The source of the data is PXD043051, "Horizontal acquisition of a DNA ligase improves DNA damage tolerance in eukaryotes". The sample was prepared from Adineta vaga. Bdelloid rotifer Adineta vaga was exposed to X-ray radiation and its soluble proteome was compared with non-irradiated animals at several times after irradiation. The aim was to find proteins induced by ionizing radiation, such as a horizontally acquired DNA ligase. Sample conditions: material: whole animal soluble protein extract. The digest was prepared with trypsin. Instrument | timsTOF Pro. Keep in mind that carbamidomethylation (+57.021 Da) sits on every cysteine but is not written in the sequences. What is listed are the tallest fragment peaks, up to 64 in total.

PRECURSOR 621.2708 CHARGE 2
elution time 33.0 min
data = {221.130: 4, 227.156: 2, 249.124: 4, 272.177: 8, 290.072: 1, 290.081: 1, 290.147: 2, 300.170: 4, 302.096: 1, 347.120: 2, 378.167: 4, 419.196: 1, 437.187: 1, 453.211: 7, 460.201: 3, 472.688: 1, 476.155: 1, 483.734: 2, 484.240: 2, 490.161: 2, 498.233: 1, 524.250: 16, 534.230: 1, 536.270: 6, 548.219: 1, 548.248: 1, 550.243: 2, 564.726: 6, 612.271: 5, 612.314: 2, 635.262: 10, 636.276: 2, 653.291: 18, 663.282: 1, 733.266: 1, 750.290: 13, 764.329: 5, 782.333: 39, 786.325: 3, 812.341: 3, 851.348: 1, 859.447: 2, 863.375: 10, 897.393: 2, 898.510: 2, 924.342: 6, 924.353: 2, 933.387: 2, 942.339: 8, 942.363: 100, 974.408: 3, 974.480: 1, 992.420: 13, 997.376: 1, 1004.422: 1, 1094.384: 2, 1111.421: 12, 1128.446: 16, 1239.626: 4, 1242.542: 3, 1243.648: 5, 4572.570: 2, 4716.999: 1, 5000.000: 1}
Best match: IWCEEAYDR (confidence 99%)
Molecular formula: C54H76N14O18S | Calculated monoisotopic mass: 1240.5183 Da | Mass error: +7.1 ppm | Matched intensity: 62% | Measured neutral mass: 1240.527 Da | Order taken from the database: D8-R9
Fragment matches: 272.177 a2 | 290.081 int CE | 290.147 y2 | 300.170 b2 | 347.120 int WC | 453.211 y3 | 460.201 b3 | 490.161 int CEEA | 524.250 y4 | 564.726 y8++ | 653.291 y5 | 764.329 y6-H2O | 782.333 y6 | 924.353 y7-H2O | 942.363 y7 | 1111.421 y8-NH3 | 1128.446 y8